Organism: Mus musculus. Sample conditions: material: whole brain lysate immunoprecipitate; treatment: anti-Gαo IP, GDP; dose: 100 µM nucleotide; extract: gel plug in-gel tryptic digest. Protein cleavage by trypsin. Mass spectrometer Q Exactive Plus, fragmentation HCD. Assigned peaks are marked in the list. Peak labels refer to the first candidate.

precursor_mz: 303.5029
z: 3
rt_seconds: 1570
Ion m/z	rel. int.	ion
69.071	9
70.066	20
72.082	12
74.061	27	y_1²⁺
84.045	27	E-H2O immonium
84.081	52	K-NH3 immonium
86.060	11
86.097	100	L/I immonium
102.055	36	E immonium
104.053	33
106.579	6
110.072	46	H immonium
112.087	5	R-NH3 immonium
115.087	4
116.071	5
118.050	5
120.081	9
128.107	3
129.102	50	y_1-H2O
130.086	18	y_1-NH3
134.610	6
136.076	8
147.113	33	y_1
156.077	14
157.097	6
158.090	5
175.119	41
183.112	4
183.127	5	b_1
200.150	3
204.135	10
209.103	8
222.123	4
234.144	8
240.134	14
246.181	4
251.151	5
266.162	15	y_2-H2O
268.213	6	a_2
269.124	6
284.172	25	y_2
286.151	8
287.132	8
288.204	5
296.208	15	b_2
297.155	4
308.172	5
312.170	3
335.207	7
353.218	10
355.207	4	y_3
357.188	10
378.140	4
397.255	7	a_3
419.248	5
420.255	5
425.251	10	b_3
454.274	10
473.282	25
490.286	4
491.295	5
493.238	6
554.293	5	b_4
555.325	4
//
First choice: [+26.0157]-RLEEAHK 0.65; else another sequence or form 0.35
Measured neutral mass: 907.487 Da